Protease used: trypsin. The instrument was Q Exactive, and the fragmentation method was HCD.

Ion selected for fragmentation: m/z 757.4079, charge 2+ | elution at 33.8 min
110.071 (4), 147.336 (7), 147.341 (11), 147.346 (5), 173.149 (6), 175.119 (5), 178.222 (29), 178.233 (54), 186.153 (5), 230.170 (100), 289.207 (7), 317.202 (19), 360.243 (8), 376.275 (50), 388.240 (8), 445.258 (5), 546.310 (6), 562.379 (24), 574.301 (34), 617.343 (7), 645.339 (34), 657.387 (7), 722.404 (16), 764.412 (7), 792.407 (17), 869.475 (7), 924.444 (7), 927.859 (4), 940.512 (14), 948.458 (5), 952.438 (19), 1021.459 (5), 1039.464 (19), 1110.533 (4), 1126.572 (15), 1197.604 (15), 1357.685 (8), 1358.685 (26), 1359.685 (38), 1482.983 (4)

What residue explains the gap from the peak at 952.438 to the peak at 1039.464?
The match is serine (S): gap 87.026, residue mass 87.032.

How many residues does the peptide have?
Number of residues: 10.

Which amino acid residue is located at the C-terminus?
Lysine (K)

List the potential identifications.
[+229.1629]-SAGEAFC[+57.0215]SVK[+229.1629]
Certainty: high

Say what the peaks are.
230.170 whole tag | 376.275 y1 | 574.301 b4 | 645.339 b5 | 562.379 y3 | 952.438 b7 | 317.202 b1 | 1039.464 b8 | 792.407 b6 | 722.404 y4 | 1197.604 y9 | 1126.572 y8 | 940.512 y6 | 360.243 a2 | 388.240 b2 | 924.444 a7 | 764.412 a6 | 617.343 a5 | 289.207 a1 | 869.475 y5 | 546.310 a4 | 1021.459 b8-H2O | 445.258 b3

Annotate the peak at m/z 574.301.
It is b4 at m/z 574.301: the first 4 residues (SAGE), charge 1+.